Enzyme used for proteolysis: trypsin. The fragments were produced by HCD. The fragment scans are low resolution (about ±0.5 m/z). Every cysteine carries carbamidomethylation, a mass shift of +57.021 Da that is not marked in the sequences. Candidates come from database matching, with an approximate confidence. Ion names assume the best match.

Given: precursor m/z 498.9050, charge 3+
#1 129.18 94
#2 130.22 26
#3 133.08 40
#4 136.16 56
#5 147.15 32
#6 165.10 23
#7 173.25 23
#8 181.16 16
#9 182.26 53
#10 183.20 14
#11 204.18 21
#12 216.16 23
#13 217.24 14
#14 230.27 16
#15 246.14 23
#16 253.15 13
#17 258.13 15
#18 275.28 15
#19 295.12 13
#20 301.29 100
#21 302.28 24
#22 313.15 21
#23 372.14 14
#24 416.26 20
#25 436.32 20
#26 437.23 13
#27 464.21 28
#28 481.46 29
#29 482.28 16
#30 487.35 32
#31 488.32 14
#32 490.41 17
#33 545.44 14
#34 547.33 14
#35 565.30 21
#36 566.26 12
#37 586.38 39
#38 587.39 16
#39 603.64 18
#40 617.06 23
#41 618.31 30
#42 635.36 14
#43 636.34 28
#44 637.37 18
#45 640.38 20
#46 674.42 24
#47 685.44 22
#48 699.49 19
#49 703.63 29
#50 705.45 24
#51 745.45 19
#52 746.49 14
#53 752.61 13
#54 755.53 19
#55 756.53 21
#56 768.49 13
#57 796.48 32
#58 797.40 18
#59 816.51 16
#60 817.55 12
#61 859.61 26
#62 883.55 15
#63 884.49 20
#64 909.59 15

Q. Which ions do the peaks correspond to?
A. 147.15 (y1 +K) | 204.18 (y2 +G) | 301.29 (y3 +P) | 416.26 (y4 +D) | 487.35 (y5 +A) | 586.38 (y6 +V) | 699.49 (y7 +I) | 859.61 (y8 +C) | 253.15 (b2 +DH) | 464.21 (b4 +PN) | 565.30 (b5 +T) | 636.34 (b6 +A) | 796.48 (b7 +C) | 129.18 (y1-H2O) | 547.33 (b5-H2O) | 618.31 (b6-H2O) | 488.32 (y5 isotope) | 587.39 (y6 isotope) | 797.40 (b7 isotope)

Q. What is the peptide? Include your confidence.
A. DHPNTACIVADPGK, probability 99%

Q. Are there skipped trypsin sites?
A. None.

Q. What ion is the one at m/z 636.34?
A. What appears at m/z 636.34 is b6, namely the first 6 residues (DHPNTA), charge 1+.